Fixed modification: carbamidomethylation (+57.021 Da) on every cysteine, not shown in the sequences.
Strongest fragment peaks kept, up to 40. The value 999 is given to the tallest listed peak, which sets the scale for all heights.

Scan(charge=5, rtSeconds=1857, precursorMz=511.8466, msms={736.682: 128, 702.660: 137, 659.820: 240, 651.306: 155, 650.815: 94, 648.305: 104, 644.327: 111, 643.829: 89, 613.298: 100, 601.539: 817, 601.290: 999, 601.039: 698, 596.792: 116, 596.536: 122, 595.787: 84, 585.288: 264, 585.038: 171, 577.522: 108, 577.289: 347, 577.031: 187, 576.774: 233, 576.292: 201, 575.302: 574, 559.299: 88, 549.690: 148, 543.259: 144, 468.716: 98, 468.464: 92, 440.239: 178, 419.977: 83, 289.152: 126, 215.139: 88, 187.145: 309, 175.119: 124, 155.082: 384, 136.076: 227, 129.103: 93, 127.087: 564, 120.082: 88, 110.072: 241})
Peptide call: GPPPTYSEVM[+15.9949]GHHPGASFLHHQR [90%]
Modified residues: oxidation on M10
Molecular formula: C113H163N35O32S
Theoretical neutral mass: 2554.1924 Da
Bonds covered: 10 of 22
From protein: Low-density lipoprotein receptor class A domain-containing protein 4 (LDLRAD4, O15165)
Position in protein: 250-272
Protein's organism: Homo sapiens
Measured neutral mass: 2554.197 Da
Explained peaks:
ion	m/z
imm H	110.072
imm F	120.082
a2	127.087
imm Y	136.076
b2	155.082
y1	175.119
y4^2+	289.152
y3	440.239
y14^3+	543.259
y10^2+	575.302
y15^3+	576.292
y4	577.289
b6	613.298
y11^2+	643.829
y11^2+ iso1	644.327
y17^3+	648.305
y18^3+	702.660

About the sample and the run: Taxonomy: Homo sapiens. The peptide ions were fragmented by HCD.